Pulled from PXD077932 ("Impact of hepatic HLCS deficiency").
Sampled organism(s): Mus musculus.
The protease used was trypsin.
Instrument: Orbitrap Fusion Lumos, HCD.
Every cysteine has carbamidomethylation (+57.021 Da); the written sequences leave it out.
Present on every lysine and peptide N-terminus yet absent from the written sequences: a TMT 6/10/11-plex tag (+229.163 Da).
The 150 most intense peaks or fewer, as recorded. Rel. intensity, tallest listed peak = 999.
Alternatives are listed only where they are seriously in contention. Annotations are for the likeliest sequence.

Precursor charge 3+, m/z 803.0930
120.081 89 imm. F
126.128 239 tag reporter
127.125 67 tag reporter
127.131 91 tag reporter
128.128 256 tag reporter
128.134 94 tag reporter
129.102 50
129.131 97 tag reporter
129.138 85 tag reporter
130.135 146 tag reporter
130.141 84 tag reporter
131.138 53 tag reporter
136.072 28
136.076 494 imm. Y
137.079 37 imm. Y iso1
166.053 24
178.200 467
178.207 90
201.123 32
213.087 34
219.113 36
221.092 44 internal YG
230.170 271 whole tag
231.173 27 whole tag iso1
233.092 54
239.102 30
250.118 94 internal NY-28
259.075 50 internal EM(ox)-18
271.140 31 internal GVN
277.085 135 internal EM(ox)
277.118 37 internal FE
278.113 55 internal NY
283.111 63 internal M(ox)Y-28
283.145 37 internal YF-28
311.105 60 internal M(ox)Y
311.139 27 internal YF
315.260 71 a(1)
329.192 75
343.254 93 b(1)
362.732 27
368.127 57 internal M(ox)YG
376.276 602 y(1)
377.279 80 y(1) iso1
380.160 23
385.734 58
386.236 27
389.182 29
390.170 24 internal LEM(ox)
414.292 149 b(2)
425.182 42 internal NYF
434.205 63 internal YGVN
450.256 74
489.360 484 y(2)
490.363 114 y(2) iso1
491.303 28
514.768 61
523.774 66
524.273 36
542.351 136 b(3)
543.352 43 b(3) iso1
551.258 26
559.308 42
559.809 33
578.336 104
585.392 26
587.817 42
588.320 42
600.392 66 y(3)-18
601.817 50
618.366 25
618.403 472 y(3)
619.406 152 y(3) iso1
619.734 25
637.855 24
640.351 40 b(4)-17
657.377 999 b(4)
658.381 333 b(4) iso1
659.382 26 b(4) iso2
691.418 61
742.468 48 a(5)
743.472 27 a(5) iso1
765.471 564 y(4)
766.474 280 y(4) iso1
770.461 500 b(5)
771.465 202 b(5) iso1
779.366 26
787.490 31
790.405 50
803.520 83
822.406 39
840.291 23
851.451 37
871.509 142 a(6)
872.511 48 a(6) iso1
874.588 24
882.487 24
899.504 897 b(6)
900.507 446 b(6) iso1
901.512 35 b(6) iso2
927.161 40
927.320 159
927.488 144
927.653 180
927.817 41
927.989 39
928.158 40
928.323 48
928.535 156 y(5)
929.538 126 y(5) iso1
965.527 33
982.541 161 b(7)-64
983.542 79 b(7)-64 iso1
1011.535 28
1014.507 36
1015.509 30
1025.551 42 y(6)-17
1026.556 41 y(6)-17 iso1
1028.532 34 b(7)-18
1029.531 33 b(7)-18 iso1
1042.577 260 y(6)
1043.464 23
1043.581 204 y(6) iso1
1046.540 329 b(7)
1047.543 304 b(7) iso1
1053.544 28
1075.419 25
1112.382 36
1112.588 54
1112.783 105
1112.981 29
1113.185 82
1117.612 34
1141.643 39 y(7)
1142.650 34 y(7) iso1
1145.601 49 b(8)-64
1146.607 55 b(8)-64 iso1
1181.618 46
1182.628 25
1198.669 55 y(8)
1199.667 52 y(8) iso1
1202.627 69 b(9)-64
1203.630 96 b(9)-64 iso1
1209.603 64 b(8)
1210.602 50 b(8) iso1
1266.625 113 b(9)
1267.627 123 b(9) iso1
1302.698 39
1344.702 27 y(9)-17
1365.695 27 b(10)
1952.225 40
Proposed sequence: IAQDLEM(ox)YGVNYFEIK (very strong, 99%)
PTMs: oxidation on M7 | Error: +1.0 ppm | Matched intensity: 78% | Cleavages seen: 15 of 15 | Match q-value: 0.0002 | Species: Mus musculus | Precursor neutral mass: 2406.257 Da | Order taken from the database: none